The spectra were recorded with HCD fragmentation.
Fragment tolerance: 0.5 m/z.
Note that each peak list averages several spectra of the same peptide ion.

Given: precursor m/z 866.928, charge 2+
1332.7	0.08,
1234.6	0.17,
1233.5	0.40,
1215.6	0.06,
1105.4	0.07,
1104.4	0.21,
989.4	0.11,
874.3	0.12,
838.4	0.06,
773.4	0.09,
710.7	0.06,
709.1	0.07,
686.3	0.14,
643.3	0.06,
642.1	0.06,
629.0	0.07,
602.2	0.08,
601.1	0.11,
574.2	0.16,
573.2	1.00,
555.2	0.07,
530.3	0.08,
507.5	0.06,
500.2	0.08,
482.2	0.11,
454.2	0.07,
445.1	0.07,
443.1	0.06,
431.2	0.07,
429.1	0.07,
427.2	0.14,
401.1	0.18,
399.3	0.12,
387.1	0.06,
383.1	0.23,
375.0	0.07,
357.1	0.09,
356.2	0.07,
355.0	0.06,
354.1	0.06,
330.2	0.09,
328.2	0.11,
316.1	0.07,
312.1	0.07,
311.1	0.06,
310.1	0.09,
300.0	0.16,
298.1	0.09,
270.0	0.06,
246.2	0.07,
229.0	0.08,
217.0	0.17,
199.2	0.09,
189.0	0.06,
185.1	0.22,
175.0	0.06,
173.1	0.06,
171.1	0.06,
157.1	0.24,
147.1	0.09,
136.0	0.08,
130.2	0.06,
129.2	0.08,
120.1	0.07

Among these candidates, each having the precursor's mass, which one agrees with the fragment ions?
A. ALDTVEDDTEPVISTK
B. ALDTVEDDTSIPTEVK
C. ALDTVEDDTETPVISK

The answer is B, ALDTVEDDTSIPTEVK. Matches (b and y ions) = 12 for A, 16 for B and 12 for C.

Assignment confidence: 99%
Ions assigned: 573.2: y5, 1233.5: y11, 157.1: a2, 383.1: b4-H2O, 185.1: b2, 1104.4: y10, 401.1: b4, 1234.6: y11 13C, 300.0: b3, 574.2: y5 13C, 686.3: y6, 874.3: y8, 482.2: b5-H2O, 989.4: y9, 357.1: y3-H2O, 147.1: y1, 773.4: y7, 229.0: y2-NH3, 500.2: b5, 1332.7: y12, 246.2: y2, 555.2: y5-H2O, 375.0: y3, 1105.4: y10 13C, 1215.6: y11-H2O